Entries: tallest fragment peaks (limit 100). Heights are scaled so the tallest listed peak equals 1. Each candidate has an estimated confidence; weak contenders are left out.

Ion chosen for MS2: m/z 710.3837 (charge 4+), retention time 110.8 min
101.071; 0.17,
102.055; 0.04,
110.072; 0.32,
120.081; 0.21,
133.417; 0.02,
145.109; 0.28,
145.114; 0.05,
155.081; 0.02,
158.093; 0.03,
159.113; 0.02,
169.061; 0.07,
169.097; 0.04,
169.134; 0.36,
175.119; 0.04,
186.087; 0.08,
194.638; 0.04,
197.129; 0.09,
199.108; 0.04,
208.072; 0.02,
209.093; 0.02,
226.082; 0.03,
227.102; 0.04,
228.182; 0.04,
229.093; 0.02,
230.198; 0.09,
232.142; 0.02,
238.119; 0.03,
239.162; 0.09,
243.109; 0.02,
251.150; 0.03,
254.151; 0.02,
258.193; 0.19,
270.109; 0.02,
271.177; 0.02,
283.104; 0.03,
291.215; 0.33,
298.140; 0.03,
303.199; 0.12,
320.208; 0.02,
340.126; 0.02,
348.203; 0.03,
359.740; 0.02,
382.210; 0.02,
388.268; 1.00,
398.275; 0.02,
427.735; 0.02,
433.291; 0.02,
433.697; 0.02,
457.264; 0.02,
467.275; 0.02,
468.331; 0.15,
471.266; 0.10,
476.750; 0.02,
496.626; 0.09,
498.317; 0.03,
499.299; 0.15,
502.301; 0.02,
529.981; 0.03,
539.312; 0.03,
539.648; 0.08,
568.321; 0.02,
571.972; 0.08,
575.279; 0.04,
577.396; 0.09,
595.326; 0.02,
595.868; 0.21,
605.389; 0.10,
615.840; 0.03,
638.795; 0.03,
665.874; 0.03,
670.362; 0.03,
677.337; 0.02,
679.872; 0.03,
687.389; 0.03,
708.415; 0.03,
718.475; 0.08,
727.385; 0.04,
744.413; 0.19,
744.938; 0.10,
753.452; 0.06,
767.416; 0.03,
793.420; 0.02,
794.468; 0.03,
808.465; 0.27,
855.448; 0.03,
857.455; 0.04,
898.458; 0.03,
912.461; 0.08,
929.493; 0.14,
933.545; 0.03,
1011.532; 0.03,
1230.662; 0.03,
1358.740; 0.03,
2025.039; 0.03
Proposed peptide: [iTRAQ4plex]-LPLHLMK[iTRAQ4plex]S[Phospho]PEAQPVGQGGNQPK[iTRAQ4plex]
ID confidence: 0.99
Alternative assignments: n/a
PTMs: an iTRAQ 4-plex tag on the N-terminus, an iTRAQ 4-plex tag on K7, phosphorylation on S8 and an iTRAQ 4-plex tag on K22 | Explained intensity: 73% | From protein: WD repeat-containing protein 62 (Wdr62, Q3U3T8) | Position in protein: 1136-1157 | Measured neutral mass: 2837.506 Da
Peak identities:
m/z 291.215: y1+
m/z 388.268: y2+
m/z 194.638: y2++
m/z 687.389: y5+
m/z 744.413: y6+
m/z 929.493: y8+
m/z 727.385: y13++
m/z 258.193: b1+
m/z 468.331: b3+
m/z 605.389: b4+
m/z 303.199: b4++
m/z 718.475: b5+
m/z 359.740: b5++
m/z 793.420: b11++
m/z 857.455: b12++
m/z 571.972: b12+++
m/z 498.317: y3-H2O+
m/z 499.299: y3-NH3+
m/z 670.362: y5-NH3+
m/z 855.448: y7-NH3+
m/z 912.461: y8-NH3+
m/z 1011.532: y9-NH3+
m/z 595.868: b8-H3PO4++
m/z 808.465: b12-H3PO4++
m/z 230.198: a1+
m/z 577.396: a4+
m/z 158.093: int(GQ-CO)
m/z 169.134: int(PV-CO)
m/z 186.087: int(GQ)
m/z 197.129: int(PV)
m/z 199.108: int(PE-CO)
m/z 209.093: int(PE-H2O)
m/z 227.102: int(PE)
m/z 229.093: int(GGN)
m/z 243.109: int(NQ)
m/z 251.150: int(LH)
m/z 254.151: int(PVG)
m/z 298.140: int(PEA)
m/z 348.203: int(PLH)
m/z 382.210: int(QPVG)
m/z 101.071: immonium Q
m/z 102.055: immonium E
m/z 110.072: immonium H
m/z 145.109: intact tag

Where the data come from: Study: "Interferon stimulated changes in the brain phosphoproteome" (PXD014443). Organism: Mus musculus. Conditions of this sample: material: primary astrocytes; extract: singly phosphorylated peptides; fraction: 2. Enzyme used for proteolysis: trypsin. Instrument of acquisition: Q Exactive.